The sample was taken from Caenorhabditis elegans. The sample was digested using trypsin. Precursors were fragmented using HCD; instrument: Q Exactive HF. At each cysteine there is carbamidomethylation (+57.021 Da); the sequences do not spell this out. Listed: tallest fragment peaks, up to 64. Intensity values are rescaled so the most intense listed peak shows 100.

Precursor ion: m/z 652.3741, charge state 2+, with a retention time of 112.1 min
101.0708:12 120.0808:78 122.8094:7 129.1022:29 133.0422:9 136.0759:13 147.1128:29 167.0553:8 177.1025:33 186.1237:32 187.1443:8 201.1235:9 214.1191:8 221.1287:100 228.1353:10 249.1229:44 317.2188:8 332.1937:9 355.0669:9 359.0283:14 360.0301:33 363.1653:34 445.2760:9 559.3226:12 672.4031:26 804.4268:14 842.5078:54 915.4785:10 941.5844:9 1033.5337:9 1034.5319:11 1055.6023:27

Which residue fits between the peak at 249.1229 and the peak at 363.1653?
Subtraction gives 114.0424, which matches the residue mass of asparagine (N) (114.0429).

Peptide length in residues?
It has 12 residues.

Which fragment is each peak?
147.1128 = y_1 +K | 332.1937 = y_3 +AN | 445.2760 = y_4 +L | 559.3226 = y_5 +N | 672.4031 = y_6 +I | 842.5078 = y_8 +GI | 941.5844 = y_9 +V | 249.1229 = b_2 +TF | 363.1653 = b_3 +N | 129.1022 = y_1-18 | 221.1287 = a_2 | 186.1237 = NV-28 internal | 214.1191 = NV internal | 228.1353 = IN internal | 120.0808 = immonium F

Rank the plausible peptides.
TFNVGIINLANK (prob. 0.99)

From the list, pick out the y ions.
y1, y3, y4, y5, y6, y8 and y9.

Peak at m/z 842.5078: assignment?
m/z 842.5078 is due to y_8, that is, the last 8 residues (GIINLANK), charge 1+.